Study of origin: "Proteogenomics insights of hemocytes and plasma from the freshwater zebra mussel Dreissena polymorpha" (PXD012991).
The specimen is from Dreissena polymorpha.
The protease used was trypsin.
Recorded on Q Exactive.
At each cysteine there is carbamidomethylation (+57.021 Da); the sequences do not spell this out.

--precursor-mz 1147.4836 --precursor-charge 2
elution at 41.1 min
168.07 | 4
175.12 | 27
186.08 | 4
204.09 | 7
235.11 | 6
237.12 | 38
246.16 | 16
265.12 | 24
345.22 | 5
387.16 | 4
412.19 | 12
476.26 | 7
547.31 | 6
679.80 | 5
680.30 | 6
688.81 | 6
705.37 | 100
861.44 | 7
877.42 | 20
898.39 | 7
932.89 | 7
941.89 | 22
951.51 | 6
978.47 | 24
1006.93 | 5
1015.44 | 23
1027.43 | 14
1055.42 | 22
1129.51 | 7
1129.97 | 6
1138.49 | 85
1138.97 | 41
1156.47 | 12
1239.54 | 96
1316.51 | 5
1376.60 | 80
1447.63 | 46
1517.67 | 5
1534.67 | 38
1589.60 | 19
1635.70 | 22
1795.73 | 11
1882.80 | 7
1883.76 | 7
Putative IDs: {"TYFSCTSAHTCTGDGTAMVAR": "99%"}
Mass error: -1.5 ppm
Share of listed intensity explained: 94%
From protein: FAD-dependent oxidoreductase 2 FAD-binding domain-containing protein (DPMN_021446, A0A9D4NP31)
Location: 18-38
Observed mass: 2292.953 Da
Residues whose order the peaks leave open: T1-Y2, G13-D14, G15-T16
Peak assignments:
y7 705.37
y12 1239.54
y11 1138.49
y13 1376.60
y14 1447.63
precursor-NH3²⁺ 1138.97
y15 1534.67
a2 237.12
y1 175.12
b2 265.12
y10 978.47
y19²⁺ 1015.44
y16 1635.70
b9 1055.42
y18²⁺ 941.89
y9 877.42
b14 1589.60
y2 246.16
a9 1027.43
b10 1156.47
b3 412.19
y17 1795.73
y18-H2O²⁺ 932.89
y18 1882.80
y4 476.26
y17²⁺ 898.39
y13²⁺ 688.81
y5 547.31
y13-NH3²⁺ 680.30
int. FS 235.11
y3 345.22
b11 1316.51
y19-NH3²⁺ 1006.93
y13-H2O²⁺ 679.80
y15-NH3 1517.67